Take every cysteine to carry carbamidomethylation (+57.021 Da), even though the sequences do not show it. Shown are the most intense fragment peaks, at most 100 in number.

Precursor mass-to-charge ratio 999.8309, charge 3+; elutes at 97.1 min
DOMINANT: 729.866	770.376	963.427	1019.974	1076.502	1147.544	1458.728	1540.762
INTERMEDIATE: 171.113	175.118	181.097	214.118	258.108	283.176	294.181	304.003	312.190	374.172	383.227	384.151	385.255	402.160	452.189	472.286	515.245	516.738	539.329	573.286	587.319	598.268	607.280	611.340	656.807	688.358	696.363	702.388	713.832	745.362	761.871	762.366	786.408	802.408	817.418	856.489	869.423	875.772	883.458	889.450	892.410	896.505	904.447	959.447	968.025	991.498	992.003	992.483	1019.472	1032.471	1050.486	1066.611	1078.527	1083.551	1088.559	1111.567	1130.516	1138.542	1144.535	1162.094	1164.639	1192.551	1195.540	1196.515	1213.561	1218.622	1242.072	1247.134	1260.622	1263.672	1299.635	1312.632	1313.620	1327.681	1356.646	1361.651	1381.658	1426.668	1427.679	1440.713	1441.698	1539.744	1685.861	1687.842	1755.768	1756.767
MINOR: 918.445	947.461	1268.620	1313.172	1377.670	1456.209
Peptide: ADHQPLTEASYVNLPTIALCN[Deamidated]TDSPLR 98%
Chemical formula: C129H205N35O45S
Theoretical neutral mass: 2996.4550 Da
Matched intensity: 53%
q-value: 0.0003
Protein: Small ribosomal subunit protein uS2 (RPSA, P26452)
Observed mass: 2996.471 Da
Residues whose order the peaks leave open: A1-Q4, P5-E8, A9-S10, C20-N21, P25-L26
Identified fragments: 1458.728 (y13) | 963.427 (y8) | 1147.544 (y10) | 1076.502 (y9) | 770.376 (b14^2+) | 729.866 (y13^2+) | 1539.744 (b14) | 472.286 (y4) | 452.189 (b4) | 713.832 (b13^2+) | 1260.622 (y11) | 1312.632 (b12) | 1213.561 (b11) | 1050.486 (b10) | 1427.679 (b13 isotope) | 892.410 (b8) | 294.181 (int(PLT-H2O)) | 516.738 (b10-H2O^2+) | 1426.668 (b13) | 385.255 (y3) | 383.227 (int(PTIA)) | 1440.713 (y13-H2O) | 1032.471 (b10-H2O) | 598.268 (b11-H2O^2+) | 587.319 (y5) | 1361.651 (y12) | 175.118 (y1) | 656.807 (b12^2+) | 1685.861 (y15) | 761.871 (b14-NH3^2+) | 1195.540 (b11-H2O) | 1441.698 (y13-NH3) | 607.280 (b11^2+) | 214.118 (int(VN)) | 786.408 (y14^2+) | 1130.516 (y10-NH3) | 869.423 (b16^2+) | 688.358 (y6) | 312.190 (int(PLT)) | 1196.515 (b11-NH3) | 745.362 (b7-H2O)

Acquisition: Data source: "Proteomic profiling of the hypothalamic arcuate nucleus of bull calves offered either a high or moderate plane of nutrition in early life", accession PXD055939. The sample was prepared from Bos taurus. Experimental condition: material: hypothalamic arcuate nucleus. The digestion used trypsin. Setup: Q Exactive HF, HCD.